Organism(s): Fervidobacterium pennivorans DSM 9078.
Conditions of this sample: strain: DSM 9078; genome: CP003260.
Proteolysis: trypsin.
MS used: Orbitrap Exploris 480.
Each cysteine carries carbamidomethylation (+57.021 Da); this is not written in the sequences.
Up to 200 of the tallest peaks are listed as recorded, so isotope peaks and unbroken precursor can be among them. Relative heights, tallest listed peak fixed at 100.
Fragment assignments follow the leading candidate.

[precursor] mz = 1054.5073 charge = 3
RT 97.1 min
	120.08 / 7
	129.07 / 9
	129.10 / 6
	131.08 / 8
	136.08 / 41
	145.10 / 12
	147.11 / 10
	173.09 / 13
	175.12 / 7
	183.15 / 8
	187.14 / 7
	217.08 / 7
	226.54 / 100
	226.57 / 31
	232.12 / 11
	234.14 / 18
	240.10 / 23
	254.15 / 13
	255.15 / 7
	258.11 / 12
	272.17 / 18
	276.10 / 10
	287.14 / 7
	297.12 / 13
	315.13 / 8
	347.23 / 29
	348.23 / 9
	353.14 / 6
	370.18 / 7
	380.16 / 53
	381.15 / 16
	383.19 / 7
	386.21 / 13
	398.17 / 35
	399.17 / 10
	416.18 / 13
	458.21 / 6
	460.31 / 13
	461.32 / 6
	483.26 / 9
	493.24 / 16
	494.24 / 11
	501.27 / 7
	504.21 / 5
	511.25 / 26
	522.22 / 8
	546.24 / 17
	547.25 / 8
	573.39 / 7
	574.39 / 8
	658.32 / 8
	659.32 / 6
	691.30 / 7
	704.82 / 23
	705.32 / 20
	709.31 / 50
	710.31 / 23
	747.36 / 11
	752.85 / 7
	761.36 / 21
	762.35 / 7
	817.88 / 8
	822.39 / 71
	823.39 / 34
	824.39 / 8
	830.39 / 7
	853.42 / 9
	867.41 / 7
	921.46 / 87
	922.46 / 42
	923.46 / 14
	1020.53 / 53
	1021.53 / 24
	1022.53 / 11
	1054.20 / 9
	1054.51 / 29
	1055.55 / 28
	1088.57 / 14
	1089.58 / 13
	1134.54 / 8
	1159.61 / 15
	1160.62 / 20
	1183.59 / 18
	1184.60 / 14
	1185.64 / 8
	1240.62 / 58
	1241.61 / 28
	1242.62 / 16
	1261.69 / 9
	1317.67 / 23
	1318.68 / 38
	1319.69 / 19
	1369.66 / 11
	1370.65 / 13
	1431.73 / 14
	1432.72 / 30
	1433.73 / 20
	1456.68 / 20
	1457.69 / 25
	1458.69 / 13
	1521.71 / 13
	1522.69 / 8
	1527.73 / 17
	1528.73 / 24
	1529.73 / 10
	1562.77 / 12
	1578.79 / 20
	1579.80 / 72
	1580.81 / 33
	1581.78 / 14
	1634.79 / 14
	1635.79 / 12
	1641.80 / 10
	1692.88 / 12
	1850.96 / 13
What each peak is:
120.08	imm. F
136.08	imm. Y
145.10	a2+
173.09	b2+
175.12	y1+
255.15	y2-NH3+
272.17	y2+
386.21	y3+
504.21	b5-H2O+
522.22	b5+
546.24	y4+
547.25	y4+ isotope
704.82	b12++
705.32	b12++ isotope
709.31	y5+
710.31	y5+ isotope
752.85	b13-NH3++
761.36	b13++
822.39	y6+
823.39	y6+ isotope
824.39	y6+ 2nd isotope
853.42	b15++
867.41	b8+
921.46	y7+
922.46	y7+ isotope
923.46	y7+ 2nd isotope
1020.53	y8+
1021.53	y8+ isotope
1054.51	prec+++
1183.59	y9+
1184.60	y9+ isotope
1240.62	y10+
1241.61	y10+ isotope
1242.62	y10+ 2nd isotope
1369.66	y11+
1456.68	y12+
1457.69	y12+ isotope
1458.69	y12+ 2nd isotope
1521.71	b13+
1527.73	y13+
1528.73	y13+ isotope
1529.73	y13+ 2nd isotope
1634.79	b14+
1635.79	b14+ isotope
Best match: TAYGEVFVHEM[Oxidation]QLLASEGYVVIYCNPR
Assignment confidence: 0.99
Modifications: oxidation on M11
Calculated monoisotopic mass: 3160.4998 Da
Error: +0.1 ppm
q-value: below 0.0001
Protein match: Dipeptidyl aminopeptidase/acylaminoacyl peptidase (Ferpe_1527, H9UDK2)
Position in protein: 450-476
Taxon: Fervidobacterium pennivorans
Order taken from the database: T1-A2, Y3-E5, V6-V8, H9-Q12
Probable second peptide in the scan: EQGTIFNGTADEAAELILSK (2+, m/z 1054.03): y1+ 147.11, y2+ 234.14, b2+ 258.11, b3+ 315.13, y3+ 347.23, b4+ 416.18, y4+ 460.31, y5+ 573.39, y14+ 1431.73